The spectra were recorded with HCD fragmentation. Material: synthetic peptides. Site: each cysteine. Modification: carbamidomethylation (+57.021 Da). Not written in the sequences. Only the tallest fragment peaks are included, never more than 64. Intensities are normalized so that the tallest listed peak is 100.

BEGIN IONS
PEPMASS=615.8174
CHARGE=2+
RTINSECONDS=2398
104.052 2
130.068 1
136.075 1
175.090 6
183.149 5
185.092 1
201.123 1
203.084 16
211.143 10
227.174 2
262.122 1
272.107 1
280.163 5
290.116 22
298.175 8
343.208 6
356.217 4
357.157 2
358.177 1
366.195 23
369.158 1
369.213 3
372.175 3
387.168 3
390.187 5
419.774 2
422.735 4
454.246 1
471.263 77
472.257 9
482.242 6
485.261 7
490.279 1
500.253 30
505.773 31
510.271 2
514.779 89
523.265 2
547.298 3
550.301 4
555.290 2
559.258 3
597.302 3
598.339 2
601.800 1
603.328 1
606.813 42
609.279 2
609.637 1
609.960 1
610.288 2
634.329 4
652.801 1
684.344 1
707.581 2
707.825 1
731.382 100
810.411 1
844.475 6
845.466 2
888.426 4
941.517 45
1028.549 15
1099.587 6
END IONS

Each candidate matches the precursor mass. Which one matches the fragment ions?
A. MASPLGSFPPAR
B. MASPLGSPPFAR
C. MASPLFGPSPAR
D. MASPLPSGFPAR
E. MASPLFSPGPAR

MASPLPSGFPAR, listed as D. Matched ions (b and y): 16 for A, 15 for B, 16 for C, 20 for D and 16 for E.

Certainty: high
Peak labels: 343.208 [y3], 490.279 [y4], 547.298 [y5], 634.329 [y6], 731.382 [y7], 366.195 [y7++], 422.735 [y8++], 941.517 [y9], 471.263 [y9++], 1028.549 [y10], 514.779 [y10++], 1099.587 [y11], 550.301 [y11++], 203.084 [b2], 290.116 [b3], 387.168 [b4], 500.253 [b5], 597.302 [b6], 684.344 [b7], 888.426 [b9], 505.773 [y10-H2O++], 272.107 [b3-H2O], 369.158 [b4-H2O], 482.242 [b5-H2O], 175.090 [a2], 262.122 [a3], 472.257 [a5], 606.813 [prec-H2O++], 183.149 [internal PL-CO], 185.092 [internal SP], 211.143 [internal PL], 280.163 [internal SPL-H2O], 298.175 [internal SPL], 369.213 [internal ASPL], 104.052 [imm M]